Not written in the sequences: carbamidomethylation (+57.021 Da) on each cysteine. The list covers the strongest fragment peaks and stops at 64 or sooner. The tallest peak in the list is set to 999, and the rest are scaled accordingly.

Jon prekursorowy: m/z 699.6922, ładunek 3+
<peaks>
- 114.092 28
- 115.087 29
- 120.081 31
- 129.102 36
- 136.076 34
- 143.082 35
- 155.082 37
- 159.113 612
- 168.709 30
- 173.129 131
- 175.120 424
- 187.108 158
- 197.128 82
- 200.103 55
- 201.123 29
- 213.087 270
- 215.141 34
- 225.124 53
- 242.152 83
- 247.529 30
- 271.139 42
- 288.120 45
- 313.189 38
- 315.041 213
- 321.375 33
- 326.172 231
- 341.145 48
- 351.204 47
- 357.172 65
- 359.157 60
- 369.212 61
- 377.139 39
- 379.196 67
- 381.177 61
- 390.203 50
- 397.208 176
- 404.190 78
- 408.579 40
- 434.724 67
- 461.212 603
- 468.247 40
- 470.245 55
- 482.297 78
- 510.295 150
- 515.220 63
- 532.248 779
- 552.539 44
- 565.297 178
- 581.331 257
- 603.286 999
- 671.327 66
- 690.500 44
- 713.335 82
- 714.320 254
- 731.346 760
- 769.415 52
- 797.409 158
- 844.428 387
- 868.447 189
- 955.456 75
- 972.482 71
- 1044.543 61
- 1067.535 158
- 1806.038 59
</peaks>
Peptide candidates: {"SVPDLALASEAAQLQAAGNDR": "90%"}
Molecular formula: C87H145N27O33
Matched intensity: 77%
Bonds covered: 9 of 20
Taxon: Homo sapiens
Measured neutral mass: 2096.055 Da
Order not fixed by the main ion series: S1-V2, P3-A12, N19-D20
Identified fragments: 175.12 is y1, 404.19 is y3, 461.21 is y4, 532.25 is y5, 603.29 is y6, 731.35 is y7, 844.43 is y8, 972.48 is y9, 187.11 is b2, 515.22 is y5-NH3, 713.34 is y7-H2O, 714.32 is y7-NH3, 357.17 is y7-H2O 2+, 955.46 is y9-NH3, 381.18 is b4-H2O, 565.30 is b6-H2O, 159.11 is a2, 115.09 is int. AA-CO, 143.08 is int. AA, 197.13 is int. VP, 200.10 is int. AQ, 213.09 is int. PD, 242.15 is int. QL, 271.14 is int. AAQ, 288.12 is int. ASE, 313.19 is int. AQL, 326.17 is int. PDL, 359.16 is int. ASEA, 397.21 is int. PDLA, 510.30 is int. PDLAL, 581.33 is int. PDLALA

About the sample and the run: Sample from Homo sapiens. Precursors were fragmented using HCD.